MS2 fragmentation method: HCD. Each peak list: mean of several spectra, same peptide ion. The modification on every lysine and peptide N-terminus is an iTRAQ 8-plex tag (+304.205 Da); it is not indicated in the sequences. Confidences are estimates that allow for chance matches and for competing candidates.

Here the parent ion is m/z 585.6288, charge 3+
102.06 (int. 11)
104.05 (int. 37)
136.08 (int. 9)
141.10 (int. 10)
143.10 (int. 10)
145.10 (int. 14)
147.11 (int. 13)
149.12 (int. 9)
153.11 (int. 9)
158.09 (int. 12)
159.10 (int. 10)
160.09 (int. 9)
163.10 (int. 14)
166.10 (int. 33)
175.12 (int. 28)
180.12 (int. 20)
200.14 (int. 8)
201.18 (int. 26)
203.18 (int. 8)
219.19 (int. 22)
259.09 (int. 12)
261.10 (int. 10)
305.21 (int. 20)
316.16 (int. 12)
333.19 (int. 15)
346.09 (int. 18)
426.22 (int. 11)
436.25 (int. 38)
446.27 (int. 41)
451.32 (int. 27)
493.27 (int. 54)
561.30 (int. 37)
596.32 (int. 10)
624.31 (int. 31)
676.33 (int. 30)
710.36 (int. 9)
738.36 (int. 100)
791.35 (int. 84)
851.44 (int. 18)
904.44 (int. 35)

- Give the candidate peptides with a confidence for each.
  MGMNIIN(deam)DDITGR
Posterior probability: 99%

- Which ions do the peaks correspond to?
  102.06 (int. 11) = ?
104.05 (int. 37) = Imm-M
136.08 (int. 9) = ?
141.10 (int. 10) = ?
143.10 (int. 10) = ?
145.10 (int. 14) = ?
147.11 (int. 13) = ?
149.12 (int. 9) = ?
153.11 (int. 9) = ?
158.09 (int. 12) = y1-NH3
159.10 (int. 10) = ?
160.09 (int. 9) = ?
163.10 (int. 14) = ?
166.10 (int. 33) = ?
175.12 (int. 28) = y1
180.12 (int. 20) = ?
200.14 (int. 8) = ?
201.18 (int. 26) = ?
203.18 (int. 8) = ?
219.19 (int. 22) = ?
259.09 (int. 12) = ?
261.10 (int. 10) = ?
305.21 (int. 20) = tag ion
316.16 (int. 12) = y3-NH3
333.19 (int. 15) = y3
346.09 (int. 18) = int N(deam)DD
426.22 (int. 11) = ?
436.25 (int. 38) = b1
446.27 (int. 41) = y4
451.32 (int. 27) = ?
493.27 (int. 54) = b2
561.30 (int. 37) = y5
596.32 (int. 10) = a3
624.31 (int. 31) = b3
676.33 (int. 30) = y6
710.36 (int. 9) = a4
738.36 (int. 100) = b4
791.35 (int. 84) = y7
851.44 (int. 18) = b5
904.44 (int. 35) = y8